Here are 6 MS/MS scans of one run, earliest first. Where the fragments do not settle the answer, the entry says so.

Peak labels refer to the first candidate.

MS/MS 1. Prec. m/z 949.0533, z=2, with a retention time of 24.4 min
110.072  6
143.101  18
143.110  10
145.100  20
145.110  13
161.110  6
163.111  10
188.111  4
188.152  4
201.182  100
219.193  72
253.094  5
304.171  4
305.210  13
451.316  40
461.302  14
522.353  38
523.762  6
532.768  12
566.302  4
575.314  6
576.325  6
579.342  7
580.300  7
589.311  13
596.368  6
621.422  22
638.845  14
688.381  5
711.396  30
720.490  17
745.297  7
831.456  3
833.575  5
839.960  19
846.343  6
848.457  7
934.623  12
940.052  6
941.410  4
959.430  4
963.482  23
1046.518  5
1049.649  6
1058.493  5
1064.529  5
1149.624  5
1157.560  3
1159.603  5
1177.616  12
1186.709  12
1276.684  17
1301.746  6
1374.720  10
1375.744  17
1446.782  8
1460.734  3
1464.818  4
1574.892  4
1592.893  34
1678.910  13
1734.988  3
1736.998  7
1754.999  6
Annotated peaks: y1 (451.316), y2 (522.353), y3 (621.422), y4 (720.490), y5 (833.575), y6 (934.623), y7 (1049.649), y8 (1186.709), y9 (1301.746), b2 (596.368), b3 (711.396), b4 (848.457), b5 (963.482), b6 (1064.529), b6++ (532.768), b7 (1177.616), b7++ (589.311), b8 (1276.684), b8++ (638.845), b9 (1375.744), b9++ (688.381), b10 (1446.782), b2-NH3 (579.342), b6-H2O (1046.518), b6-H2O++ (523.762), b7-H2O (1159.603), b7-H2O++ (580.300), a7 (1149.624), precursor-H2O++ (940.052), internal DH (253.094), Imm-H (110.072), whole tag (305.210)
What it could be:
  YK[iTRAQ8plex]DHDTIVVAK[iTRAQ8plex] - high
Chemical formula: C72[13C]14H141N21[15N]2O24
Measured neutral mass: 1896.092 Da

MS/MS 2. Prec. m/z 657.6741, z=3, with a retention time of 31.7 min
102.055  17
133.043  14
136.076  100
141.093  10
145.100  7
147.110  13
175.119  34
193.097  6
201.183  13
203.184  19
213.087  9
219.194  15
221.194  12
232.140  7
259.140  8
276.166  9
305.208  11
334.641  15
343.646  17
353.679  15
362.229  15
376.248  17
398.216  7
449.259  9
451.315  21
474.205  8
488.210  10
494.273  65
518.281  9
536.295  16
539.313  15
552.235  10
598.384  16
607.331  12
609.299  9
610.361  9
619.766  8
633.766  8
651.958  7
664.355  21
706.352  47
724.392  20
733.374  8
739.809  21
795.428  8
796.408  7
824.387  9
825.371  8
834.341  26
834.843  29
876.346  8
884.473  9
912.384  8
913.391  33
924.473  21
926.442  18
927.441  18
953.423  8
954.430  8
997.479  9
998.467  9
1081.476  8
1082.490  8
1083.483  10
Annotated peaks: y1 (451.315), y2 (598.384), y5 (884.473), b1 (376.248), b2 (539.313), b4 (724.392), b5 (795.428), b6 (924.473), Imm-E (102.055), Imm-Y (136.076)
What it could be:
  [iTRAQ8plex]-AYANAEYGNN[Deamidated]FK[iTRAQ8plex] - low
  [iTRAQ8plex]-AYANAEYGN[Deamidated]NFK[iTRAQ8plex] - very low
Measured neutral mass: 1970.000 Da

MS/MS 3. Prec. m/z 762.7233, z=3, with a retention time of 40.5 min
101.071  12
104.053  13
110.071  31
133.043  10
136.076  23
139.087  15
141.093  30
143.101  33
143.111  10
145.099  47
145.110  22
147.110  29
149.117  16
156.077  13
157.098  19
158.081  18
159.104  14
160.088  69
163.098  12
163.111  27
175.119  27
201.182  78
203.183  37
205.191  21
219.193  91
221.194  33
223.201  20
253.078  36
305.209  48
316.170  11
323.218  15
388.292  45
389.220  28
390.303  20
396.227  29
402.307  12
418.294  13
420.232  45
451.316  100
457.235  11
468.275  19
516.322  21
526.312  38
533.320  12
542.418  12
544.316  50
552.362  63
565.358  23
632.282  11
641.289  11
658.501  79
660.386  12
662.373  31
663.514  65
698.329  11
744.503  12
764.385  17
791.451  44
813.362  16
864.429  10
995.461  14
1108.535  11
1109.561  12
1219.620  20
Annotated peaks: y1 (451.316), y3 (565.358), y5 (791.451), y5++ (396.227), b1 (420.232), b2 (533.320), b3 (662.373), b5 (864.429), b6 (995.461), b7 (1108.535), Imm-M (104.053), Imm-C(cam) (133.043), whole tag (305.209)
What it could be:
  [iTRAQ8plex]-DIEDSMIC[Carbamidomethyl]AGVPEGGK[iTRAQ8plex] - high
Chemical formula: C82[13C]14H160N24[15N]2O33S2
Measured neutral mass: 2285.148 Da
Peptide ends: one end was not made by the enzyme

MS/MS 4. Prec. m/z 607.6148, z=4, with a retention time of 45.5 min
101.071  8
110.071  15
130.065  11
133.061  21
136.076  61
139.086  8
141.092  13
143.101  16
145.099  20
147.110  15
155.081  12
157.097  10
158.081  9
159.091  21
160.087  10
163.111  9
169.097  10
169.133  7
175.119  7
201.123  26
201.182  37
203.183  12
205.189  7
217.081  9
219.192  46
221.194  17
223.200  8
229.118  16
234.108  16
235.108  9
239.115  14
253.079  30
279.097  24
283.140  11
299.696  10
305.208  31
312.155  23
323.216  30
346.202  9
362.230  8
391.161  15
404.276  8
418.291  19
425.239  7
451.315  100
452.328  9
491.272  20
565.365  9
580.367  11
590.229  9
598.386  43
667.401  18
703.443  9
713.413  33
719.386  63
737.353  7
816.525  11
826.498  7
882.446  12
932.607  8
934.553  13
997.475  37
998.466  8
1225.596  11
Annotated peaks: y1 (451.315), y2 (580.367), y3 (667.401), y6 (934.553), b4 (703.443), b5 (816.525)
What it could be:
  K[iTRAQ8plex]GVNLPGVPVDLPAVSEK[iTRAQ8plex] - low
  [iTRAQ8plex]-KGVNLPGVPVDLPAVSEK[iTRAQ8plex] - very low
Measured neutral mass: 2426.430 Da

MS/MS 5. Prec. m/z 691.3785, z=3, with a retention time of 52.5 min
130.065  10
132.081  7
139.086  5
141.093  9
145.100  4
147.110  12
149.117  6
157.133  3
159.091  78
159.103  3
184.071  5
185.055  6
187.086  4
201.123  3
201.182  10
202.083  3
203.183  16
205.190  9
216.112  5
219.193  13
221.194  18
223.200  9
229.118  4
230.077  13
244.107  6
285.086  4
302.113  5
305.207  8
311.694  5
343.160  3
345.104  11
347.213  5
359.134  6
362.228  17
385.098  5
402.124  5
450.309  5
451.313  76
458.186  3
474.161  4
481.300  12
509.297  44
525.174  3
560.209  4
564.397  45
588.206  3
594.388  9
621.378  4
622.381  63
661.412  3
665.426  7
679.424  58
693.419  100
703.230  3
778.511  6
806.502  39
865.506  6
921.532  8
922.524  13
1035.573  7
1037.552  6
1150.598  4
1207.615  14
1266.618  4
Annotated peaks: y1 (451.313), y2 (564.397), y3 (679.424), y4 (865.506), y5 (922.524), y6 (1037.552), y8 (1266.618), b1 (362.228), b2 (509.297), b3 (622.381), b4 (693.419), b5 (806.502), b6 (921.532), b7 (1035.573), b8 (1150.598), b9 (1207.615), y3-H2O (661.412), a2 (481.300), a3 (594.388), a4 (665.426), a5 (778.511), internal IN[Deamidated]-CO (201.123), internal N[Deamidated]N-CO (202.083), internal GW-CO (216.112), internal IN[Deamidated] (229.118), internal N[Deamidated]N (230.077), internal GW (244.107), internal WD (302.113), internal IN[Deamidated]N (343.160), internal N[Deamidated]ND (345.104), internal DGW (359.134), internal N[Deamidated]NDG (402.124), internal IN[Deamidated]ND (458.186), internal DGWD (474.161), Imm-W (159.091)
What it could be:
  [iTRAQ8plex]-GFLAIN[Deamidated]NDGWDLK[iTRAQ8plex] - fairly high
  [iTRAQ8plex]-GFLAINN[Deamidated]DGWDLK[iTRAQ8plex] - very low
Chemical formula: C81[13C]14H146N22[15N]2O27
Measured neutral mass: 2071.114 Da

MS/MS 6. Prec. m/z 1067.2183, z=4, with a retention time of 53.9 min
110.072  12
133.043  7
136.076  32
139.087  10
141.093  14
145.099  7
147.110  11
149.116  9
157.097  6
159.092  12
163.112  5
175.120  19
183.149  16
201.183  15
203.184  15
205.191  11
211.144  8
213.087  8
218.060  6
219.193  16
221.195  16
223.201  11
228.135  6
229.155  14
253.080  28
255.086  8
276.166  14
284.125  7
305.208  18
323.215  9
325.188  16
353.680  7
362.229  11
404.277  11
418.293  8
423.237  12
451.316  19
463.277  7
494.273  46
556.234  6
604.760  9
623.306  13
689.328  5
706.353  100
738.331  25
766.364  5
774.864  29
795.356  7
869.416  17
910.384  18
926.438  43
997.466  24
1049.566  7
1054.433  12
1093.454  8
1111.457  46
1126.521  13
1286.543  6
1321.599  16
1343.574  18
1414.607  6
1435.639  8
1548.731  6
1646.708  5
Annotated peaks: y1 (175.120), y2 (276.166), y3 (423.237), y4 (494.273), y6 (706.353), y6++ (353.680), y7 (869.416), y8 (926.438), y9 (997.466), y10 (1126.521), y11 (1286.543), y12 (1343.574), y13 (1414.607), b1 (362.229), b2 (463.277), b3 (623.306), b4 (738.331), b5 (795.356), b6 (910.384), b8 (1054.433), b9 (1111.457), b11 (1321.599), b12 (1435.639), b13 (1548.731), y6-NH3 (689.328), b9-H2O (1093.454), b14-NH3 (1646.708), internal PL-CO (183.149), internal PL (211.144), internal PD (213.087), internal GC[Carbamidomethyl] (218.060), internal LN (228.135), internal PDA (284.125), internal PLN (325.188), Imm-C(cam) (133.043), Imm-Y (136.076)
What it could be:
  [iTRAQ8plex]-GTC[Carbamidomethyl]N[Deamidated]GDSGGPLNLN[Deamidated]GMTYGITSFGSSAGC[Carbamidomethyl]EAGYPDAFTR - fairly high
  [iTRAQ8plex]-GTC[Carbamidomethyl]N[Deamidated]GDSGGPLNLNGMTYGITSFGSSAGC[Carbamidomethyl]EAGYPDAFTR picked at isotope +1 - very low
Chemical formula: C172[13C]7H269N48[15N]O66S3
Measured neutral mass: 4264.844 Da

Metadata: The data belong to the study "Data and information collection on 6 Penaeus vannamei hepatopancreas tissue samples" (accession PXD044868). This one is from Penaeus vannamei. Sample conditions: material: hepatopancreas; treatment: white spot syndrome virus infection; time: 12 h post infection. Protease used: trypsin. Instrument = Q Exactive HF.